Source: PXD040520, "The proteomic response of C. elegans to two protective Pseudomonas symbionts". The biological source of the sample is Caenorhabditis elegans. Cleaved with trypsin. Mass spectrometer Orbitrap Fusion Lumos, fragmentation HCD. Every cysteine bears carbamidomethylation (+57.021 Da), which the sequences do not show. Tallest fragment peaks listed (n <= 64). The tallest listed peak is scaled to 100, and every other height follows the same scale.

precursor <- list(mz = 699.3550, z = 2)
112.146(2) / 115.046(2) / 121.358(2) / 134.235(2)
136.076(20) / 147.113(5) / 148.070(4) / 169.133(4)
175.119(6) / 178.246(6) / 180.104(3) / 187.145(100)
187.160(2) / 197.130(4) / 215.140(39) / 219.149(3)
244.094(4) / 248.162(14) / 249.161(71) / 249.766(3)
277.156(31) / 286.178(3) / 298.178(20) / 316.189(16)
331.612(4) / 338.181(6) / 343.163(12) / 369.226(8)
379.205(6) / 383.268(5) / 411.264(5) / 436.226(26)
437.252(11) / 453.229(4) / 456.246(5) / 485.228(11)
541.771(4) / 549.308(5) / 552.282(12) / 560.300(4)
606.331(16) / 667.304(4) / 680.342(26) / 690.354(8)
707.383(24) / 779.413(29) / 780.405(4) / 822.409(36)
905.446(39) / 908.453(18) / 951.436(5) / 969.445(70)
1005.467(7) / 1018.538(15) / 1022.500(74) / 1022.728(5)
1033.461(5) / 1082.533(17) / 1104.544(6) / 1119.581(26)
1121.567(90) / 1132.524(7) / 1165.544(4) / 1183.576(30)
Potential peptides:
* TLTIM[+15.9949]DTGIGMTK	very high, 99%
Modifications: oxidation on M5 | Calculated mass: 1396.6942 Da | Precursor error: +0.9 ppm | Bond coverage: 11 of 12 | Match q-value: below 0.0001 | Observed mass: 1396.695 Da | Residues whose order the peaks leave open: T1-L2
Peak annotations:
147.113  y1
187.145  a2
197.130  b2-H2O
215.140  b2
248.162  y2
298.178  b3-H2O
316.189  b3
379.205  y3
411.264  b4-H2O
436.226  y4
453.229  y9-CH4SO^2+
485.228  y9^2+
541.771  y10^2+
549.308  y5
606.331  y6
690.354  precursor-H2O^2+
707.383  y7
822.409  y8
905.446  y9-CH4SO
951.436  y9-H2O
969.445  y9
1018.538  y10-CH4SO
1082.533  y10
1119.581  y11-CH4SO
1183.576  y11